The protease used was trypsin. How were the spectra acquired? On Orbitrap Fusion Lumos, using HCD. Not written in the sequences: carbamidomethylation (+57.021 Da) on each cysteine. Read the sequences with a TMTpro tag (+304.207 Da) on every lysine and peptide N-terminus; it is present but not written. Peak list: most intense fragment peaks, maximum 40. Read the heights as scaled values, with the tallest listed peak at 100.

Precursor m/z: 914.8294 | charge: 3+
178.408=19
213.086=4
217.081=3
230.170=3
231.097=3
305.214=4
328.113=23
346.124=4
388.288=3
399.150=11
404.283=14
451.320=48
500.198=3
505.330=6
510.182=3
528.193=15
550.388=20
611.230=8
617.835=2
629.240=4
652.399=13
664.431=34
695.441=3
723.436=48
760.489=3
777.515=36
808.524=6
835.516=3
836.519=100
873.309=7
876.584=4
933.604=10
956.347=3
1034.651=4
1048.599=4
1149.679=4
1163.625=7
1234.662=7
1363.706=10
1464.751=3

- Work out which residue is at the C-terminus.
  It is lysine (K).

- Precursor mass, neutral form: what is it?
  In daltons, 2741.466, from (m/z − 1.00728) × 3.

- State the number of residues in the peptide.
  20 residues long.

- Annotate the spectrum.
  451.320 -> y1 +K, 550.388 -> y2 +V, 664.431 -> y3 +N, 777.515 -> y4 +L, 876.584 -> y5 +V, 933.604 -> y6 +G, 1034.651 -> y7 +T, 1149.679 -> y8 +D, 404.283 -> b1 +V, 505.330 -> b2 +T, 652.399 -> b3 +F, 723.436 -> b4 +A, 836.519 -> b5 +L, 1048.599 -> b7 +PD, 1163.625 -> b8 +D, 1234.662 -> b9 +A, 1363.706 -> b10 +E, 1464.751 -> b11 +T, 760.489 -> y4-NH3, 695.441 -> a4, 808.524 -> a5, 213.086 -> int. PD, 217.081 -> int. DT, 231.097 -> int. ET, 328.113 -> int. PDD, 346.124 -> int. TED, 399.150 -> int. PDDA, 528.193 -> int. PDDAE, 629.240 -> int. PDDAET, 305.214 -> cleaved tag

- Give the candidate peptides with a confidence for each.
  1) VTFALPDDAETEDTGVLNVK [0.99]

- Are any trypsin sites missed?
  It has none.

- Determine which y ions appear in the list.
  y1, y2, y3, y4, y5, y6, y7 and y8.

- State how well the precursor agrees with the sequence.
  Against the calculated m/z of 914.8280, the error is +1.6 ppm.